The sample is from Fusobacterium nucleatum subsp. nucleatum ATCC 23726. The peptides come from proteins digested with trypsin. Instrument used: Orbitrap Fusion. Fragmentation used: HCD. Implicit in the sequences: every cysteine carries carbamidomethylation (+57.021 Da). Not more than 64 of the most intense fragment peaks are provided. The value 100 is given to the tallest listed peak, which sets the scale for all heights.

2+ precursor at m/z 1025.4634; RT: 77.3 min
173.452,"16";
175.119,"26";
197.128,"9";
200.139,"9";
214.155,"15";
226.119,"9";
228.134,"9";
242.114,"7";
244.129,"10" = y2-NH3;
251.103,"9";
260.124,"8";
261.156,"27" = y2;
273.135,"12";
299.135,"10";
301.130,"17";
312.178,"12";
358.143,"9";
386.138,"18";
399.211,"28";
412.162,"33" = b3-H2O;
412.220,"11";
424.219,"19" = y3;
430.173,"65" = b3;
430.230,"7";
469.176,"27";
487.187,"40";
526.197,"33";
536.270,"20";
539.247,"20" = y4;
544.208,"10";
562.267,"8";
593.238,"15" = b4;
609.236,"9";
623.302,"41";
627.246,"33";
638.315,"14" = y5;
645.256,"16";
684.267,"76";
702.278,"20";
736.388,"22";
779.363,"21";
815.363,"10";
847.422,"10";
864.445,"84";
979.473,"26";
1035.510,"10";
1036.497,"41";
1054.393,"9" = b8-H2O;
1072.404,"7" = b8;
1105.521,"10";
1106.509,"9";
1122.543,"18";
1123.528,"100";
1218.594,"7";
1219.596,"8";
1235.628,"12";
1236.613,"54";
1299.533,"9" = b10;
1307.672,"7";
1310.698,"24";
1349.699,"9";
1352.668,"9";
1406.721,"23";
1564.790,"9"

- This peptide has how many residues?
  The peptide is 16 residues long.

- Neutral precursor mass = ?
  Applying (m/z − 1.00728) × 2 yields 2048.912 Da.

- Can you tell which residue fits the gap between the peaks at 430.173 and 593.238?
  With a residue mass of 163.063, tyrosine (Y) matches the gap of 163.065.

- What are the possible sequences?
  EYHYYDNSINIVDYNK (0.99)

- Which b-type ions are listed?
  b3, b4, b8 and b10.

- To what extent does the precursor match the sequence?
  The calculated m/z comes out at 1025.4631, for an error of +0.3 ppm.

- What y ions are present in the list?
  y2, y3, y4 and y5.